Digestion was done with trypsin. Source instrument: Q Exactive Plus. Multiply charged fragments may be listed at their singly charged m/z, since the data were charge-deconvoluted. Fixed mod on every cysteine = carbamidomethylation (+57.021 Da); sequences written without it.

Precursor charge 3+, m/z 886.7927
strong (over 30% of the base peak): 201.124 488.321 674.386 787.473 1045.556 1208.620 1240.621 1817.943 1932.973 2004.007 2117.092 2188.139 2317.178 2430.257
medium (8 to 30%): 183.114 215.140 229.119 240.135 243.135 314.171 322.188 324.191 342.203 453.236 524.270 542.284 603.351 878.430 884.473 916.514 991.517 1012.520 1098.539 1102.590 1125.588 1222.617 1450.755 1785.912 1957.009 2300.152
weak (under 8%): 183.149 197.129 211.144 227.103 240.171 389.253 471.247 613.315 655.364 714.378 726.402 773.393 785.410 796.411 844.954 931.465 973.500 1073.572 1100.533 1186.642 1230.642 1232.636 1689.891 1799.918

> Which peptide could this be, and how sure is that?
EVLEALADERNPLYEEIADVTIR, very high, 99%

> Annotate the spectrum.
183.149 (int(PL-CO)); 197.129 (int(TI-H2O)); 201.124 (a2); 211.144 (int(PL)); 215.140 (int(TI)); 229.119 (b2); 243.135 (int(LE)); 314.171 (int(LEA)); 324.191 (b3-H2O); 342.203 (b3); 389.253 (y3); 453.236 (b4-H2O); 471.247 (b4); 488.321 (y4); 524.270 (b5-H2O); 542.284 (b5); 603.351 (y5); 655.364 (b6); 674.386 (y6); 726.402 (b7); 787.473 (y7); 844.954 (y14++); 916.514 (y8); 1045.556 (y9); 1208.620 (y10); 1222.617 (b11-H2O); 1240.621 (b11); 1450.755 (b13); 1817.943 (y15); 1932.973 (y16); 2004.007 (y17); 2117.092 (y18); 2188.139 (y19); 2300.152 (y20-NH3); 2317.178 (y20); 2430.257 (y21)

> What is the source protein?
Shikimate kinase 1 (aroK, A0A094YAR4), residues 131 to 153.

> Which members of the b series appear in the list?
b2, b3, b4, b5, b6, b7, b11 and b13.